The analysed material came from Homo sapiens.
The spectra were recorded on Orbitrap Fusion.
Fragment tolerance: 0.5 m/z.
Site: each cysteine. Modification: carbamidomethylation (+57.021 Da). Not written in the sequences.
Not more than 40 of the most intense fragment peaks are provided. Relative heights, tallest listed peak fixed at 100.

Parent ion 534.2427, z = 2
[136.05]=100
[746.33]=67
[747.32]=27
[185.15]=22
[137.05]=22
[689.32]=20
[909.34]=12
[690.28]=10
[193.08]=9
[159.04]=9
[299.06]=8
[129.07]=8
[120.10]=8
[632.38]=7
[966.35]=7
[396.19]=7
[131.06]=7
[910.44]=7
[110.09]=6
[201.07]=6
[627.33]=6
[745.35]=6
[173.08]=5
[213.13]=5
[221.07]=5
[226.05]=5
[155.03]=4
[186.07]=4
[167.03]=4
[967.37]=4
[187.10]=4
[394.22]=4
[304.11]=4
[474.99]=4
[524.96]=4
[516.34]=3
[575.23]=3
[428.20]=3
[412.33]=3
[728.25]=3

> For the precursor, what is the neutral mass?
Subtract 1.00728 from the m/z and multiply the result by 2: 1066.471 Da.

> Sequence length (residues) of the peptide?
10 residues.

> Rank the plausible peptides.
TGYGGGFNER(+10)
Reliability: 99%

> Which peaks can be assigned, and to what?
120.10: imm F, 131.06: a2, 136.05: imm Y, 159.04: b2, 167.03: y1-H2O, 185.15: y1, 304.11: b3-H2O, 428.20: y3, 575.23: y4, 632.38: y5, 689.32: y6, 690.28: y6 13C, 728.25: y7-H2O, 746.33: y7, 747.32: y7 13C, 909.34: y8, 910.44: y8 13C, 966.35: y9, 967.37: y9 13C

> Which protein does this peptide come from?
Zinc finger Ran-binding domain-containing protein 2 (ZRANB2, O95218), residues 100 to 109.

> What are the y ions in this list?
y1, y3, y4, y5, y6, y7, y8 and y9.

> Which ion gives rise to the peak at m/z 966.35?
m/z 966.35 is assigned as y9, that is, the last 9 residues (GYGGGFNER), charge 1+.

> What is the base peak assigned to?
The annotation at m/z 136.05 is imm Y, which stands for the immonium ion of tyrosine.